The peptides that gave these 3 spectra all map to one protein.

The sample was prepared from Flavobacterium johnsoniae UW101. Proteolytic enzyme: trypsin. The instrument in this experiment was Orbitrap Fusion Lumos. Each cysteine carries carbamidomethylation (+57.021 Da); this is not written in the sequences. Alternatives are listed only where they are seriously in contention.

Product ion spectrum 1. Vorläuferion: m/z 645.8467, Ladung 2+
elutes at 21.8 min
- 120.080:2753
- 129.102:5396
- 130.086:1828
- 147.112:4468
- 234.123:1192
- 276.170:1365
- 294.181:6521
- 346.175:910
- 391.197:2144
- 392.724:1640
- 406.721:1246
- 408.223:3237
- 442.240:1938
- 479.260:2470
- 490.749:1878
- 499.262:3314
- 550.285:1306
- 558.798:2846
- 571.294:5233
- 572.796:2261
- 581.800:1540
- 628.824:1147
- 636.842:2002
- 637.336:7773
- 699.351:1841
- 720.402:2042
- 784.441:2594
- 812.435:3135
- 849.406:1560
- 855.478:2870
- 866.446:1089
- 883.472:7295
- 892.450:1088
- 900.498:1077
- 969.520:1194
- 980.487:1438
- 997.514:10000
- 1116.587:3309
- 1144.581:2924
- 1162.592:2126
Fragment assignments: 120.080 -> immonium F; 129.102 -> y1-H2O; 130.086 -> y1-NH3; 147.112 -> y1; 276.170 -> y2-H2O; 294.181 -> y2; 391.197 -> y3-NH3; 406.721 -> b7^2+; 408.223 -> y3; 442.240 -> b8^2+; 479.260 -> y4; 490.749 -> b9-NH3^2+; 499.262 -> b9^2+; 571.294 -> b5; 572.796 -> b10^2+; 581.800 -> y10^2+; 636.842 -> precursor-H2O^2+; 637.336 -> precursor-NH3^2+; 699.351 -> b6; 720.402 -> y6; 784.441 -> a7; 812.435 -> b7; 855.478 -> a8; 866.446 -> b8-NH3; 883.472 -> b8; 892.450 -> y8; 969.520 -> a9; 980.487 -> b9-NH3; 997.514 -> b9; 1116.587 -> a10; 1144.581 -> b10; 1162.592 -> y10
Possible identities:
  KNRGDQLANFK	high

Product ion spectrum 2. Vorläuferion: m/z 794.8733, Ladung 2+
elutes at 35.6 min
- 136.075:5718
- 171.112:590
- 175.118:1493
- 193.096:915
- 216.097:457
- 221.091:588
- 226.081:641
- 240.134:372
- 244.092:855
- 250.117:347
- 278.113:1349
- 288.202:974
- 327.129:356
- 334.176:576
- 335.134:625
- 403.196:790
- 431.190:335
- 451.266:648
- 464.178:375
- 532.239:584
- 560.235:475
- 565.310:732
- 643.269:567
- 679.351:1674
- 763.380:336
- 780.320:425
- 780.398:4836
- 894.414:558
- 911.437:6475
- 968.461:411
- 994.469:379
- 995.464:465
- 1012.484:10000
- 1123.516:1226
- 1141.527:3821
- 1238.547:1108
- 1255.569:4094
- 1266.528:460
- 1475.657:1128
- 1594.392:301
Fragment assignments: 136.075 -> immonium Y; 171.112 -> b2; 175.118 -> y1; 193.096 -> internal GY-CO; 216.097 -> internal TN; 221.091 -> internal GY; 226.081 -> internal NE-H2O; 244.092 -> internal NE; 250.117 -> internal YN-CO; 278.113 -> internal YN; 288.202 -> y2; 334.176 -> b3; 335.134 -> internal GYN; 431.190 -> b4-NH3; 451.266 -> y3; 464.178 -> internal GYNE; 560.235 -> b5-NH3; 565.310 -> y4; 679.351 -> y5; 780.398 -> y6; 894.414 -> y7-NH3; 911.437 -> y7; 994.469 -> y8-H2O; 995.464 -> y8-NH3; 1012.484 -> y8; 1123.516 -> y9-H2O; 1141.527 -> y9; 1238.547 -> y10-NH3; 1255.569 -> y10; 1475.657 -> y12
Possible identities:
  LGYNETMTNNYLR	high

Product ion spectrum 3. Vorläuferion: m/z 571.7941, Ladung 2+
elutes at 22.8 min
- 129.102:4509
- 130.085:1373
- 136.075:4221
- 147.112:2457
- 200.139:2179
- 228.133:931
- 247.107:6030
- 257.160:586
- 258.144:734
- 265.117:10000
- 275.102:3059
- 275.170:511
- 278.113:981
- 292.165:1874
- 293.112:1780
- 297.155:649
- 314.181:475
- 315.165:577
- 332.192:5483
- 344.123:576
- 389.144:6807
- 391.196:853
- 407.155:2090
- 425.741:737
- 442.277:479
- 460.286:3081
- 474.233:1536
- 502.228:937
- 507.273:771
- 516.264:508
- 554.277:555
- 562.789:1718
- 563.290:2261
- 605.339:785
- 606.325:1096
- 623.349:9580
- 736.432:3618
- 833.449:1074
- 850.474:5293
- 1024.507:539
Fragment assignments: 129.102 -> y1-H2O; 130.085 -> y1-NH3; 136.075 -> immonium Y; 147.112 -> y1; 200.139 -> internal NI-CO; 228.133 -> internal NI; 257.160 -> y2-H2O; 258.144 -> y2-NH3; 265.117 -> a2; 275.102 -> b2-H2O; 275.170 -> y2; 278.113 -> internal YN; 292.165 -> internal YK; 293.112 -> b2; 314.181 -> y3-H2O; 315.165 -> y3-NH3; 332.192 -> y3; 389.144 -> b3-H2O; 391.196 -> internal YNI; 407.155 -> b3; 425.741 -> y7^2+; 442.277 -> y4-H2O; 460.286 -> y4; 502.228 -> b4-H2O; 507.273 -> y8^2+; 562.789 -> precursor-H2O^2+; 563.290 -> precursor-H2O^2+ isotope; 606.325 -> y5-NH3; 623.349 -> y5; 736.432 -> y6; 833.449 -> y7-NH3; 850.474 -> y7
Possible identities:
  EYNIYKGQK	high

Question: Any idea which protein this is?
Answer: GldJ (gldJ, A5FJM9).

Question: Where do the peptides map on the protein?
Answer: LGYNETMTNNYLR (143-155), EYNIYKGQK (286-294), KNRGDQLANFK (309-319).

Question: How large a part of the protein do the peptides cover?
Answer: A total of 33 of 561 residues (6%).